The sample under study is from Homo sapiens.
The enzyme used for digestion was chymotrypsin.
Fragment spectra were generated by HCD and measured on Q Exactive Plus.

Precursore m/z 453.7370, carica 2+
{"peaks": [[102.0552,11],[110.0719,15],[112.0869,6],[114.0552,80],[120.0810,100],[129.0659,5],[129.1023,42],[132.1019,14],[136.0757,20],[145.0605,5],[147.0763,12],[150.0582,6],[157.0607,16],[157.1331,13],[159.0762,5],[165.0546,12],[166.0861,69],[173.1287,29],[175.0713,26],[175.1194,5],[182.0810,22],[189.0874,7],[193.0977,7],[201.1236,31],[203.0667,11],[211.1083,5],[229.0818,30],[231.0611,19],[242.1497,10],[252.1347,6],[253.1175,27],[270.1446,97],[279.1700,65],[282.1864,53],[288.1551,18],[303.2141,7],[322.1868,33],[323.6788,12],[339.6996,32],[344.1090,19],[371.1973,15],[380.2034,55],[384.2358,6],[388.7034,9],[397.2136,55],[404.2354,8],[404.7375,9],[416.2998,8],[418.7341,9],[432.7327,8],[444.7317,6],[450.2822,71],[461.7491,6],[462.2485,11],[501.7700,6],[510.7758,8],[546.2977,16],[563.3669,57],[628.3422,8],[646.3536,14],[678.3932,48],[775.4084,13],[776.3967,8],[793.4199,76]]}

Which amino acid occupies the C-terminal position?
Phenylalanine, i.e. F.

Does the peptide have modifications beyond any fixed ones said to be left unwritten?
Yes, the peptide is modified: acetylation on the N-terminus.

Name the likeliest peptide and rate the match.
{"(+42.01)-ADDLKRF": 0.99}

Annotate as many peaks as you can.
112.09 is Imm-R-NH3 | 114.06 is b(1) | 120.08 is Imm-F | 166.09 is y(1) | 203.07 is internal-DD-CO | 229.08 is b(2) | 231.06 is internal-DD | 282.19 is y(4)²⁺ | 322.19 is y(2) | 339.70 is y(5)²⁺ | 344.11 is b(3) | 371.20 is b(6)²⁺ | 388.70 is y(6)-NH3²⁺ | 397.21 is y(6)²⁺ | 444.73 is p-H2O²⁺ | 450.28 is y(3) | 563.37 is y(4) | 678.39 is y(5) | 775.41 is y(6)-H2O | 776.40 is y(6)-NH3 | 793.42 is y(6)

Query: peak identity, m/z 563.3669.
m/z 563.3669: y(4), the last 4 residues (LKRF), charge 1+.